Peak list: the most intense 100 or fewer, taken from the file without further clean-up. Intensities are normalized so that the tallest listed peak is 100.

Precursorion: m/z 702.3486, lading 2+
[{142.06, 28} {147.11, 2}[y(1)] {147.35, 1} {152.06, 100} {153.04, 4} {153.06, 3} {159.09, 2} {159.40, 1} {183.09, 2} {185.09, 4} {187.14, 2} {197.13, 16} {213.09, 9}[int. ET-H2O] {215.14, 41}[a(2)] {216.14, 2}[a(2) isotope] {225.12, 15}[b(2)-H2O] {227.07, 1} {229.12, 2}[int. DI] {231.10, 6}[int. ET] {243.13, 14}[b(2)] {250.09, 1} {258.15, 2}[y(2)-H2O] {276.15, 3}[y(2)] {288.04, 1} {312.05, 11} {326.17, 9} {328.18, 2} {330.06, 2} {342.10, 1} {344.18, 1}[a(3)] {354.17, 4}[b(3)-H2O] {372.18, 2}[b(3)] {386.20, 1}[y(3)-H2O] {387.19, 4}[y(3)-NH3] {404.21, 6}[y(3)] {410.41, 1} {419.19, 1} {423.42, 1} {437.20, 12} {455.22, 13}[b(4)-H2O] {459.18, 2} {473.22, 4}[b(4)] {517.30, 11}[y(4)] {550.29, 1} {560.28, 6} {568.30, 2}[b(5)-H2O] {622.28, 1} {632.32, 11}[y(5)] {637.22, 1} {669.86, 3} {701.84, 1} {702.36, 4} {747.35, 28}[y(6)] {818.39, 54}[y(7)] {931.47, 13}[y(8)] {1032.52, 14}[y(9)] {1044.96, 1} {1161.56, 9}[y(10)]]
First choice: EIETLAN[Deamidated]DIQEK, probability 99%
Mods: deamidation on N7; Chemical formula: C59H98N14O25; Calculated mass: 1402.6828 Da; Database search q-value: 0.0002; From protein: Transcription initiation factor TFIID subunit 5 (CELE_K09E9.3, A0A5E4LZ74)

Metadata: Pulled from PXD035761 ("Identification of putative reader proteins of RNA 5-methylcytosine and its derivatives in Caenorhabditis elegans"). The sample was taken from Caenorhabditis elegans. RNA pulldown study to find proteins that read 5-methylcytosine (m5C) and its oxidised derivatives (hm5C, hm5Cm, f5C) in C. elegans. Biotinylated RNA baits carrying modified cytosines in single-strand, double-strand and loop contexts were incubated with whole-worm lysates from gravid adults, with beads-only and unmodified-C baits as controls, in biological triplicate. Recorded for this sample: material: whole worm lysate, RNA bait pulldown; time: gravid adult; medium: NGM plates with E. coli HB101. Proteins were subjected to digestion with trypsin. The measurements were made on Q Exactive. The peak lists were processed by MaxQuant, which moves fragments of known charge to their 1+ m/z.